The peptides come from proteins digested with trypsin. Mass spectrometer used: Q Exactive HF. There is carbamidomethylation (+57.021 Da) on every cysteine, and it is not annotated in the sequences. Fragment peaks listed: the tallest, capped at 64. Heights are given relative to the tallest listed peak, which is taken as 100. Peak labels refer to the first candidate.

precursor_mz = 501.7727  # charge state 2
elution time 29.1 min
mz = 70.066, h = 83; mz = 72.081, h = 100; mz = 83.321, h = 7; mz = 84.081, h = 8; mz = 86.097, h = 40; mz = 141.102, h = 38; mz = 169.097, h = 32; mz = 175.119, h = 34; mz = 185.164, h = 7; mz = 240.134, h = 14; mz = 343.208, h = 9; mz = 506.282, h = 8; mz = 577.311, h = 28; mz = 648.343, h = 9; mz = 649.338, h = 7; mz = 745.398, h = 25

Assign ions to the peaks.
72.081: immonium V, 70.066: immonium P, 141.102: int(PA-CO), 175.119: y1, 169.097: int(PA), 577.311: y5, 745.398: y7, 240.134: b3-H2O, 648.343: y6, 343.208: y3

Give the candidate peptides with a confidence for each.
ASVPAAYPAR
Confidence: near certain

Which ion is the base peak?
m/z 72.081 represents immonium V, namely the immonium ion of valine.

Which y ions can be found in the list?
y1, y3, y5, y6 and y7.

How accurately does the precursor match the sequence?
The theoretical value, m/z 501.7720, yields a relative error of +1.4 ppm.

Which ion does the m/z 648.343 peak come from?
At m/z 648.343 the ion is y6, which denotes the last 6 residues (AAYPAR), charge 1+.